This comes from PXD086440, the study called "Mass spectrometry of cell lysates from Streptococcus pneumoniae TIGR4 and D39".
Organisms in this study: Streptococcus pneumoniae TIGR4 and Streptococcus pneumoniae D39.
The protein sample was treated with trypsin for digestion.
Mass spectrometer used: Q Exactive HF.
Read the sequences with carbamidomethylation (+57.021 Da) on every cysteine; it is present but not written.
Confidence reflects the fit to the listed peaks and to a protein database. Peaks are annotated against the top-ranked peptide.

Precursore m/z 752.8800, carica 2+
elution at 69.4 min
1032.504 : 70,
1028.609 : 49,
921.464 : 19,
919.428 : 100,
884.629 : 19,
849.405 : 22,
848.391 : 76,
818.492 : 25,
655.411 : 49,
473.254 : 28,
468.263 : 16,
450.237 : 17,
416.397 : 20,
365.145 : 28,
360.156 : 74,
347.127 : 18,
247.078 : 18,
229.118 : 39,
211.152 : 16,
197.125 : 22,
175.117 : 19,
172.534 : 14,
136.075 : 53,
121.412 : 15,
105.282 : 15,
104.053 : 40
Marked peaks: y1 +R = 175.12, y8 = 848.39, y9 +A = 919.43, y10 +I = 1032.50, b2 +ID = 229.12, b3 +M = 360.16, imm M = 104.05
Candidate: IDMIIAGMSPTAER
Match probability: 90%
Molecular formula: C63H109N17O21S2
Calculated monoisotopic mass: 1503.7425 Da
Precursor error: +1.9 ppm
Protein match: Amino acid ABC transporter, amino acid-binding protein/permease protein (SPD_0412, A0A0H2ZNS9)
Species: Streptococcus pneumoniae
Order not fixed by the main ion series: I1-D2, G7-E13